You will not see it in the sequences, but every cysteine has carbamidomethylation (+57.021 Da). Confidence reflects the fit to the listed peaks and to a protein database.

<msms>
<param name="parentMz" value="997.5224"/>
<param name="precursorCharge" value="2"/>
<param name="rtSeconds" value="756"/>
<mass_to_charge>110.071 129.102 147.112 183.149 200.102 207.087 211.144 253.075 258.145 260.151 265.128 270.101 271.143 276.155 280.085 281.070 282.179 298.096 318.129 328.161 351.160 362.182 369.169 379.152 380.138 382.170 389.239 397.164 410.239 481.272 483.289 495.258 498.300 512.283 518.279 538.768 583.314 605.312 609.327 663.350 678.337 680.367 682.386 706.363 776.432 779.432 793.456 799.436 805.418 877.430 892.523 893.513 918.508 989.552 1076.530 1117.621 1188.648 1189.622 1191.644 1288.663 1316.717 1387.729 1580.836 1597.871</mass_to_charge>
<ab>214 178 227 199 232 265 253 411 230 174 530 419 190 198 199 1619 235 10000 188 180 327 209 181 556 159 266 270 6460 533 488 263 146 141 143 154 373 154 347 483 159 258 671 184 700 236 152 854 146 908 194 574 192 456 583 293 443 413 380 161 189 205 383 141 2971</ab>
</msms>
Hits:
1) CHVPLAQAQALVTSELEK | almost certain, 99%
Modifications: only the fixed ones
Chemical formula: C86H144N24O28S
Intensity explained: 78%
Order not shown by the fragments: C1-H2, P4-L5
Ion assignments:
b2 298.096
b3 397.164
y15 1597.871
y7 805.418
y6 706.363
y9 989.552
b3-18 379.152
int(PLAQ) 410.239
int(PLAQA) 481.272
y8 918.508
y10 1117.621
a2 270.101
y11 1188.648
y13 1387.729
b11 1189.622
b10(2+) 538.768
y5 605.312
b10 1076.530
y3 389.239
b6 678.337
int(PL) 211.144
int(PLA) 282.179
int(AQ) 200.102
y2-18 258.145
y1 147.112
imm. H 110.071
y12 1316.717
b2-18 280.085
int(PL-28) 183.149
y2 276.155
b8 877.430
b12 1288.663
int(TSE) 318.129
a3 369.169
int(QAQ) 328.161
y1-18 129.102
y4 518.279
y15(2+) 799.436
y15-17 1580.836

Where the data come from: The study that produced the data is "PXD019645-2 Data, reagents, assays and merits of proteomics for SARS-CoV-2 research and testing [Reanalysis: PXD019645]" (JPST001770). Proteins were proteolysed with trypsin. Which instrument? Orbitrap Fusion Lumos.